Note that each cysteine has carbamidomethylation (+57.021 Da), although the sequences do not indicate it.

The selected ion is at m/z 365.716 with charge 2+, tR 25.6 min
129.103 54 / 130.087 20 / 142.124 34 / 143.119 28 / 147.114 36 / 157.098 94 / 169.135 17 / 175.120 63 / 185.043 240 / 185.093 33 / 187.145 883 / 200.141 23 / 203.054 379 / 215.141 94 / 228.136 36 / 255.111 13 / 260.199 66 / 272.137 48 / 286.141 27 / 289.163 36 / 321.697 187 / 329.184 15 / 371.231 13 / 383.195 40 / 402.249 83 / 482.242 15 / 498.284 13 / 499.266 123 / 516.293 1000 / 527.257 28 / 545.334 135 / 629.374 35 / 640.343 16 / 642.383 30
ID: TINLNR, 0.80; alternatively TININR, 0.15
Measured neutral mass: 729.417 Da
Peaks accounted for (first sequence): 516.293 [y4+]; 187.145 [a2+]; 499.266 [y4-NH3+]; 215.141 [b2+]; 402.249 [y3+]; 175.120 [y1+]; 272.137 [y2-NH3+]; 289.163 [y2+]; 228.136 [internal IN]; 629.374 [y5+]; 200.141 [internal IN-CO]; 329.184 [b3+]; 498.284 [y4-H2O+]

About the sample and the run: The sample analysed here came from Homo sapiens. For these spectra the fragmentation method was HCD.